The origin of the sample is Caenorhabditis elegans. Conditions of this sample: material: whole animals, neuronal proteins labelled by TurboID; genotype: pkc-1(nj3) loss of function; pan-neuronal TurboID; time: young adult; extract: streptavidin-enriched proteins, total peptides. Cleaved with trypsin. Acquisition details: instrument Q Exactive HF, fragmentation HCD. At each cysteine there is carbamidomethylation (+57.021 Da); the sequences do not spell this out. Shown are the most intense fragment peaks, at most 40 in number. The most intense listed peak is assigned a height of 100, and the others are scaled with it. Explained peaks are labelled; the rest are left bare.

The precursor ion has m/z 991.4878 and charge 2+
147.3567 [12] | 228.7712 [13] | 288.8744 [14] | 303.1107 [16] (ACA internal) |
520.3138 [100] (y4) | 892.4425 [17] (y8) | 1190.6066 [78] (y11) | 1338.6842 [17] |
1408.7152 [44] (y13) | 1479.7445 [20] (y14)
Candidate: TGLACAAFGLQGDAEPYIK
Confidence: 90%
Also possible: none in contention
Formula: C88H136N22O28S | Calculated monoisotopic mass: 1980.9615 Da | Mass error: -0.2 ppm | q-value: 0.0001 | Residues whose order the peaks leave open: T1-C5, A7-F8, G9-Q11, G12-E15, P16-K19